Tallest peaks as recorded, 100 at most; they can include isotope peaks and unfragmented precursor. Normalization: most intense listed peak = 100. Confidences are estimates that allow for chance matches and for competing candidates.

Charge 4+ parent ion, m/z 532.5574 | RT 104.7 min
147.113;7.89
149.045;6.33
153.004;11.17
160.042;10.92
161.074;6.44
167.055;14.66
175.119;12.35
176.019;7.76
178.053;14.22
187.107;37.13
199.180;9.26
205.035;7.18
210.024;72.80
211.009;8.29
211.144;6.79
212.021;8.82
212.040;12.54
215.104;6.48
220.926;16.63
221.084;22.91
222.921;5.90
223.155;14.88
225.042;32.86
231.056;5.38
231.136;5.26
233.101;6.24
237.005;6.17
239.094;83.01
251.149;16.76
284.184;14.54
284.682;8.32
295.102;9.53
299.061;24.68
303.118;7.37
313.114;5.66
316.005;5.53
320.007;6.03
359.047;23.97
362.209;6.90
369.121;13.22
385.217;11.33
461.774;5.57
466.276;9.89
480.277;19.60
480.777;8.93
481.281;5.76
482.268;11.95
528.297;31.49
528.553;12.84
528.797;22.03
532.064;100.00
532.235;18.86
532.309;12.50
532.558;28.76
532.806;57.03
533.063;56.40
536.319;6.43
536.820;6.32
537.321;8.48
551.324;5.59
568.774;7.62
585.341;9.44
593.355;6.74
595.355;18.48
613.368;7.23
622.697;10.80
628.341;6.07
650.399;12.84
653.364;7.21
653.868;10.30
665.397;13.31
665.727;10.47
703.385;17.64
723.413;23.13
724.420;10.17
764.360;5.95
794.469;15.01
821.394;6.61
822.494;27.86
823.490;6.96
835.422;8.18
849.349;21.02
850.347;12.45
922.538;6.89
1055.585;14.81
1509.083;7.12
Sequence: LRDPLQVHLPLRQIGEKD
Confidence: very strong
PTMs: none
Elemental formula: C94H159N29O27
Monoisotopic mass: 2126.1960 Da
Precursor mass error: +2.1 ppm
Bonds covered: 10 of 17
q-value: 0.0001
Protein match: Calcium uniporter protein, mitochondrial (MCU, Q8NE86)
Neutral mass: 2126.200 Da
Order not shown by the fragments: L1-D3, L11-E16
Ions assigned: 362.209 b(6)++, 385.217 b(3), 480.277 b(8)++, 480.777 b(8)++ M+1, 481.281 b(8)++ M+2, 482.268 b(4), 528.297 y(9)++, 528.797 y(9)++ M+1, 532.558 parent++++, 532.806 parent++++ M+1, 585.341 b(10)++, 595.355 b(5), 622.697 b(16)+++, 653.364 y(11)++, 653.868 y(11)++ M+1, 665.397 b(17)+++, 665.727 b(17)+++ M+1, 723.413 b(6), 724.420 b(6) M+1, 822.494 b(7), 823.490 b(7) M+1, 1055.585 y(9)

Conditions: The study's record names Homo sapiens and Mus musculus. Protein digestion was performed with trypsin. The mass spectrometer used for acquisition was Q Exactive.